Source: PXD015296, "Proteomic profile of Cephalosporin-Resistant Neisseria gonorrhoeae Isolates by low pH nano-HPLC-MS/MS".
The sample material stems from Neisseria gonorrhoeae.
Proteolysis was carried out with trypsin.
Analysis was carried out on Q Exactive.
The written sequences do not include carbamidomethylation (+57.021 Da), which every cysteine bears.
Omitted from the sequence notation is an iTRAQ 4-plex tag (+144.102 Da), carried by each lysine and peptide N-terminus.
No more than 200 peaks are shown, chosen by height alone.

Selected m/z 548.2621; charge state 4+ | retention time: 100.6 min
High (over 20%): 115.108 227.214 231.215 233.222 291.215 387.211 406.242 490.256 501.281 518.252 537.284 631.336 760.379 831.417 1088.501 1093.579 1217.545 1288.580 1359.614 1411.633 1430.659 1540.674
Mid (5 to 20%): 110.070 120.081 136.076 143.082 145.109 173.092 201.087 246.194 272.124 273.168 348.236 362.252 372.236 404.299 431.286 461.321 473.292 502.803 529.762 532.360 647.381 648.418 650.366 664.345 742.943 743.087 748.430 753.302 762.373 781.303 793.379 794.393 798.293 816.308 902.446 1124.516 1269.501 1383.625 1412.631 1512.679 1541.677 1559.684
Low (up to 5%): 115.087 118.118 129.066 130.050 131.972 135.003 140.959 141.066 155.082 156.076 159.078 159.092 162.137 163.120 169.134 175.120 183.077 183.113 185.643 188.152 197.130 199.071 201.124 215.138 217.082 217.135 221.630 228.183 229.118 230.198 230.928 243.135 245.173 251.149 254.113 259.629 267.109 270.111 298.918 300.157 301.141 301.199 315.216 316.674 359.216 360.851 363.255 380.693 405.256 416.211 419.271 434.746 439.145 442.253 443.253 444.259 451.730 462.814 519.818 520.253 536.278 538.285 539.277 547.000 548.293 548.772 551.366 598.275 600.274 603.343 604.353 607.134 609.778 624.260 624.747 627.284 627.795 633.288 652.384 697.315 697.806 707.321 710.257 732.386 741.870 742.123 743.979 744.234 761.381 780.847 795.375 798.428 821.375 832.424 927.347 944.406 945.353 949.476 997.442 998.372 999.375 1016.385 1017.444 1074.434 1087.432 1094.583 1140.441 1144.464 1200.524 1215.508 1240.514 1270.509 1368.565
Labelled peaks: [(291.215, "y1 +K"), (406.242, "y2 +D"), (537.284, "y3 +M"), (650.366, "y4 +L"), (1217.545, "y9"), (1288.580, "y10 +A"), (1359.614, "y11 +A"), (1430.659, "y12 +A"), (273.168, "b1 +Q"), (387.211, "b2 +N"), (518.252, "b3 +M"), (631.336, "b4 +I"), (760.379, "b5 +E"), (831.417, "b6 +A"), (902.446, "b7 +A"), (1124.516, "b9 +AE(+21.98)"), (1411.633, "b12 +ASE"), (1540.674, "b13 +E"), (520.253, "y3-17"), (1200.524, "y9-17"), (600.274, "y9-18^2+"), (707.321, "y12-17^2+"), (245.173, "a1"), (359.216, "a2"), (490.256, "a3"), (603.343, "a4"), (732.386, "a5"), (1383.625, "a12"), (1512.679, "a13"), (115.087, "int(AA-28)"), (141.066, "int(AS-18)"), (143.082, "int(AA)"), (159.078, "int(AS)"), (173.092, "int(EA-28)"), (183.077, "int(EA-18)"), (199.071, "int(SE-18)"), (201.087, "int(EA)"), (215.138, "int(IE-28)"), (217.082, "int(SE)"), (243.135, "int(IE)"), (254.113, "int(EAA-18)"), (272.124, "int(EAA)"), (439.145, "int(E(+21.98)ASE)"), (145.109, "cleaved tag"), (115.108, "reporter ion"), (538.285, "y3 isotope"), (761.381, "b5 isotope"), (832.424, "b6 isotope"), (1412.631, "b12 isotope"), (1541.677, "b13 isotope")]
Plausible peptides:
* QNMIEAAAEASEELMDK plus a sodium ion in place of a proton (+21.982 Da), site not determined (probable)
From protein: Elongation factor G (fusA, Q5F5S3); Residues: 220-236; Protein's organism: Neisseria gonorrhoeae; Neutral mass: 2189.019 Da